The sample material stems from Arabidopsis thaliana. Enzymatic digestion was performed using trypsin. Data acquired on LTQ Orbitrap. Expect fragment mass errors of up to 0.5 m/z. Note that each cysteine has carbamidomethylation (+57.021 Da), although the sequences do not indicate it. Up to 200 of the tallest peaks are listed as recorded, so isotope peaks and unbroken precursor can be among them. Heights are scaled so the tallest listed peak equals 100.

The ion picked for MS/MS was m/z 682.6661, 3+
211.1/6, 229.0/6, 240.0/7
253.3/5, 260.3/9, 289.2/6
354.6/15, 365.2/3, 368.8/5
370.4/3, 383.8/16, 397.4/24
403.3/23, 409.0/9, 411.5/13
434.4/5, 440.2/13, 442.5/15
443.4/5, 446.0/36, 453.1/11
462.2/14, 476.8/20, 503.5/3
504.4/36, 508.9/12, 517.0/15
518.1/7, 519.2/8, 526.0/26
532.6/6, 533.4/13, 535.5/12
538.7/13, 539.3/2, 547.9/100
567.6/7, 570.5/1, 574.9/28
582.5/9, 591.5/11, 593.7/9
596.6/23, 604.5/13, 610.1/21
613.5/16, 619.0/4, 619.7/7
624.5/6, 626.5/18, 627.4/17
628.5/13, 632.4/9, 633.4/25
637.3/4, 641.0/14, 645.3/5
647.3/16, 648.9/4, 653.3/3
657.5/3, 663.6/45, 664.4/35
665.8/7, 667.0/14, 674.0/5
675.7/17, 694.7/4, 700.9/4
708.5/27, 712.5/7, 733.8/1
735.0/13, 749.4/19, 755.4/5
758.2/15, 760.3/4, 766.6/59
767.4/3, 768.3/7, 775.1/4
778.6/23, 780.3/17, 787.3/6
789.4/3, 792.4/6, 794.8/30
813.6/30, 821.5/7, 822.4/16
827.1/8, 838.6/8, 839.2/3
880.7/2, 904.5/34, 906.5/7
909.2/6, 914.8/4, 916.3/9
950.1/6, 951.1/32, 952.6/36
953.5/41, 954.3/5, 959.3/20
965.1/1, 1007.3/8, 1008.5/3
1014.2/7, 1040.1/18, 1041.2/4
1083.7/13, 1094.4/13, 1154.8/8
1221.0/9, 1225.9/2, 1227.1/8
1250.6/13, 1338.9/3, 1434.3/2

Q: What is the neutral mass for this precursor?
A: 2044.976 Da. Working: subtract the proton mass 1.00728 from the m/z, then multiply by 3.

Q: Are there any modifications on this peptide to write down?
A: No reportable modification.

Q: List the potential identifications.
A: AVERHDIWSWSFENAAK
Chance of being right: 0.99

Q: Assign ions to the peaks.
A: 383.8 -> y7^2, 403.3 -> y4, 411.5 -> b7^2, 476.8 -> y8^2, 504.4 -> b8^2, 532.6 -> y5, 547.9 -> b9^2, 613.5 -> y10^2, 641.0 -> b10^2, 675.7 -> b11-18^2, 708.5 -> b6, 758.2 -> b12^2, 766.6 -> y7, 767.4 -> y7 isotope, 813.6 -> b13-18^2, 821.5 -> b7, 822.4 -> b13^2, 952.6 -> y8, 1225.9 -> y10, 1338.9 -> y11

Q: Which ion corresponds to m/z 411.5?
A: The peak at m/z 411.5 comes from b7^2, that is, the first 7 residues (AVERHDI), charge 2+.

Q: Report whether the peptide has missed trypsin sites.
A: No cut occurred after R4, so the count is 1.

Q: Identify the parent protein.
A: Lectin-like protein At3g16530 (At3g16530, Q9LK72), residues 258 to 274 (not unique: other genes encoding it, 3).